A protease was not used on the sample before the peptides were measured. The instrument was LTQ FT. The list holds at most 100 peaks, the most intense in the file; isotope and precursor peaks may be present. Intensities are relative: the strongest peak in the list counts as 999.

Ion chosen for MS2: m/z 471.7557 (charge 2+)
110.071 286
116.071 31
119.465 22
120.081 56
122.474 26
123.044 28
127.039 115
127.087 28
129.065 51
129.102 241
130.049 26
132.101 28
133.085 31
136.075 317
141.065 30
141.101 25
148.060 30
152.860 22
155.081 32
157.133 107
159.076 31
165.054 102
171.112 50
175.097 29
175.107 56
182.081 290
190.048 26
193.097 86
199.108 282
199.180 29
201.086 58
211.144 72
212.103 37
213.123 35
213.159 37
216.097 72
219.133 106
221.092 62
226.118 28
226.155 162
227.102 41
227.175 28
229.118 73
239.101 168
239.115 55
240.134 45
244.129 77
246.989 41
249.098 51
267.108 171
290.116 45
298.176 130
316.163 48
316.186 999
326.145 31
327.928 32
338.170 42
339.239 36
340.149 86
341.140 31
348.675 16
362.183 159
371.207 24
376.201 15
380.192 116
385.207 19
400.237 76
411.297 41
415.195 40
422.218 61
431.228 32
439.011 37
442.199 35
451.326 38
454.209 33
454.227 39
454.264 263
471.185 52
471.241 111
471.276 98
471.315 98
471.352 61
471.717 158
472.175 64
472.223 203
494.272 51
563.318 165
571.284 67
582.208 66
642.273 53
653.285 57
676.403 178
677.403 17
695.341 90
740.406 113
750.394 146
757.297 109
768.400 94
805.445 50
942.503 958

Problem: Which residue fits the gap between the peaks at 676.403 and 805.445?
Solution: The step is 129.042; glutamate (E) has residue mass 129.043 and matches it.

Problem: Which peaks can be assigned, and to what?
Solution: y2 +GV at 175.11, y3 +Y at 338.17, y5 +PK at 563.32, y6 +L at 676.40, y7 +E at 805.45, b2 +HE at 267.11, b3 +L at 380.19, b6 +PKY at 768.40, b2-H2O at 249.10, b3-H2O at 362.18, b6-H2O at 750.39, a2 at 239.12, a6 at 740.41, precursor at 942.50, internal LPK at 339.24, Imm-H at 110.07, Imm-Y at 136.08, y6+i at 677.40

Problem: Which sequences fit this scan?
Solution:
1. HELPKYGV (0.95)

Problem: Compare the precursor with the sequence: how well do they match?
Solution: The error is -0.2 ppm, given a calculated m/z of 471.7558.